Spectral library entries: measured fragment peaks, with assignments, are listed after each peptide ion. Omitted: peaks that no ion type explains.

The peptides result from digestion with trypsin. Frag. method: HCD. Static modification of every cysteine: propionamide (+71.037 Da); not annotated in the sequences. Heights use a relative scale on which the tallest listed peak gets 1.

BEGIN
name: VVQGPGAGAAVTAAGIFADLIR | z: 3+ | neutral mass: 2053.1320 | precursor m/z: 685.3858
mz	Rel. Int.	Ion
904.524	1.00	y8
734.418	0.85	y6
975.562	0.50	y9
587.350	0.37	y5
808.430	0.31	b10
171.149	0.27	a2
401.286	0.25	y3
1147.645	0.24	y11
847.505	0.22	y7
175.119	0.21	y1
199.144	0.20	b2
516.313	0.18	y4
1046.598	0.18	y10
737.395	0.17	b9
327.202	0.14	b3
907.502	0.10	b11
609.335	0.09	b7
173.092	0.08	int(TA)
183.112	0.08	int(VT-H2O)
990.544	0.08	b12-H2O
143.118	0.07	int(AV-CO)
1207.649	0.07	b15
201.124	0.07	int(VT)
288.203	0.06	y2
283.140	0.06	int(QGP)
384.219	0.06	b4
145.097	0.06	int(TA-CO)
666.354	0.06	b8
791.408	0.06	b10-NH3
790.421	0.05	b10-H2O
229.117	0.05	int(DL)
425.213	0.05	int(PGAGAA)
186.087	0.05	int(QG)
334.139	0.05	int(FAD)
301.151	0.04	int(TAAG)
228.132	0.04	int(VQ)
382.208	0.04	int(VQGP)
354.174	0.04	int(PGAGA)
200.103	0.04	int(AGA)
271.176	0.04	y2-NH3
171.113	0.04	int(AV)
226.119	0.04	int(PGA)
155.081	0.03	int(GP)
719.378	0.03	b9-H2O
1246.706	0.03	y12
889.482	0.03	b11-H2O
244.129	0.03	int(TAA)
499.284	0.03	y4-NH3
242.150	0.03	int(AAV)
END
Match confidence: secure